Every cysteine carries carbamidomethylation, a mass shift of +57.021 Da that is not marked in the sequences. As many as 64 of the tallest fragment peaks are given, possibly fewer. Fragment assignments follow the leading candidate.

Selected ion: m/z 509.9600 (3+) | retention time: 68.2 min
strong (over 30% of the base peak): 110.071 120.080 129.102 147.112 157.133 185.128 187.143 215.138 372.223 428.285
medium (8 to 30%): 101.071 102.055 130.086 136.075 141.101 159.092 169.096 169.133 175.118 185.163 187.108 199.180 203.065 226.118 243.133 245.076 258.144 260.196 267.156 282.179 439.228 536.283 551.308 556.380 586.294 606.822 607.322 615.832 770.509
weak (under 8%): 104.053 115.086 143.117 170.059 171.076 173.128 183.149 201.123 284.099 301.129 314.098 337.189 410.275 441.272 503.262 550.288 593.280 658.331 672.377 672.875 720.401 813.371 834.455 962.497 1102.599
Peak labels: {"y(1)+ +K": 147.112, "y(2)+ +L": 260.196, "y(4)+ +PA": 428.285, "y(5)+ +K": 556.380, "y(7)+ +TL": 770.509, "y(10)++ +SDE": 551.308, "y(11)++ +E": 615.832, "y(12)++ +I": 672.377, "b(2)+ +AL": 185.128, "y(1)-H2O+": 129.102, "y(1)-NH3+": 130.086, "y(4)-H2O+": 410.275, "y(8)-H2O++": 441.272, "y(11)-H2O++": 606.822, "y(11)-NH3++": 607.322, "y(13)-NH3++": 720.401, "a(2)+": 157.133, "int PAL": 282.179, "imm E": 102.055, "y(12)++ isotope": 672.875}
Best match: ALIESDETLKPALK (confident, 99%)
PTMs: none
Formula: C68H118N16O23
Calculated monoisotopic mass: 1526.8556 Da
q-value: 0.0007
Order not fixed by the main ion series: A1-L2, S5-E7, T8-L9, P11-A12

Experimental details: Digestion enzyme: trypsin. The peptide ions were fragmented by HCD; the mass spectrometer was Q Exactive.